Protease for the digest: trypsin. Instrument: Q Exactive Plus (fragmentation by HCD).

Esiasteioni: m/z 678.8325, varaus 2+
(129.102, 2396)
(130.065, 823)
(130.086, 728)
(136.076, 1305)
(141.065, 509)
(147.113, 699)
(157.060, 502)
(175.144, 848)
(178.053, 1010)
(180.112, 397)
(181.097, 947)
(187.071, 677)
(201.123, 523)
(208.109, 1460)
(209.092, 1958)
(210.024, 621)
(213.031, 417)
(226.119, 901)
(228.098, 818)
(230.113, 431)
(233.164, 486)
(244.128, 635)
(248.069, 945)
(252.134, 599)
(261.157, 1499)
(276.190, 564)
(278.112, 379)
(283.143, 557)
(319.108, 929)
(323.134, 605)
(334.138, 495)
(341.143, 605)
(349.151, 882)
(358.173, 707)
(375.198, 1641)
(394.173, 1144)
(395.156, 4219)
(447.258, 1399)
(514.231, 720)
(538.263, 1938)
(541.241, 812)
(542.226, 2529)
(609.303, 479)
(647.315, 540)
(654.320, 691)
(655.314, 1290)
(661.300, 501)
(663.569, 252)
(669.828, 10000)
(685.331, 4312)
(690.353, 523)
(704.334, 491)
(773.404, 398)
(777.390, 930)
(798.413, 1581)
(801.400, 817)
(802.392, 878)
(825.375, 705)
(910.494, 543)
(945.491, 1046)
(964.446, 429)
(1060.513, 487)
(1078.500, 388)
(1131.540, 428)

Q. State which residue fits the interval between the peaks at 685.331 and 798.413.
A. They sit 113.082 apart, and that matches leucine or isoleucine (L/I) (residue mass 113.084).

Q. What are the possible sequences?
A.
  QPADFIFYNNK, 0.99

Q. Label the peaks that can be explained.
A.
prec-H2O(2+) 669.83
y5 685.33
b4-NH3 395.16
b5-NH3 542.23
y1-H2O 129.10
b2-NH3 209.09
y4 538.26
y3 375.20
y6 798.41
y2 261.16
b2-H2O 208.11
immonium Y 136.08
b6-NH3 655.31
b4-H2O 394.17
y7 945.49
b2 226.12
b7-H2O 801.40
b5-H2O 541.24
y1-NH3 130.09
y3-NH3 358.17
y1 147.11
b6-H2O 654.32
internal AD 187.07
y2-NH3 244.13
internal ADF 334.14
y8 1060.51
b8-H2O 964.45
y9 1131.54
b9-H2O 1078.50
internal YN 278.11

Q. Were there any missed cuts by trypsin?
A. None present.

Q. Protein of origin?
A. cAMP-binding protein 2 (capB, P34122), residues 148 to 158.

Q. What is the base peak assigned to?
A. It is prec-H2O(2+) at m/z 669.828: the whole peptide after loss of water.